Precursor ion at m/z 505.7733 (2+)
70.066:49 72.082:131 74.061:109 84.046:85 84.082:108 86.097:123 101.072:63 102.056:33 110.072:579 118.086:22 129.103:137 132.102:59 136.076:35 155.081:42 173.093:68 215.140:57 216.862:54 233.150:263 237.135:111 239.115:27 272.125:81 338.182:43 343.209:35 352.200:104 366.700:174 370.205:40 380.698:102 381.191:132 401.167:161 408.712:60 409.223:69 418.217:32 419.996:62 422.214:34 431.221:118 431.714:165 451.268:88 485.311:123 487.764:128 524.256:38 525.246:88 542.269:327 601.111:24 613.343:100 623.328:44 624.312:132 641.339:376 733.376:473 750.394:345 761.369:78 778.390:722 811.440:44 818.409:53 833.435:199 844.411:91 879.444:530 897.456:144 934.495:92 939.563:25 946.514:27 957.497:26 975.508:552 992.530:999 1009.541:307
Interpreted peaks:
y1+ 132.10
y2+ 233.15
y3+ 370.21
y7+ 811.44
b5+ 542.27
b6+ 641.34
b7+ 778.39
b8+ 879.44
y2-H2O+ 215.14
y3-H2O+ 352.20
y4-H2O+ 451.27
b5-H2O+ 524.26
b5-NH3+ 525.25
b6-H2O+ 623.33
b6-NH3+ 624.31
b7-NH3+ 761.37
b7-H2O++ 380.70
b7-NH3++ 381.19
b8-H2O++ 431.22
b8-NH3++ 431.71
a1+ 101.07
a6+ 613.34
int(VH) 237.14
int(HT) 239.12
int(VHT) 338.18
imm(V) 72.08
imm(T) 74.06
imm(Q-NH3) 84.05
imm(L/I) 86.10
imm(H) 110.07
Peptide: QAARDVHTL
Match confidence: very strong, 99%
Elemental formula: C42H71N15O14
Monoisotopic mass: 1009.5305 Da
Bonds covered: 5 of 8
Species: Homo sapiens
Measured neutral mass: 1009.532 Da

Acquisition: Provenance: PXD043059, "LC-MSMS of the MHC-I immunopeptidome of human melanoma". The sample comes from Homo sapiens. Sample details: extract: MHC class I immunoprecipitated peptides. The samples were not digested with a protease. For these measurements the instrument was orbitrap.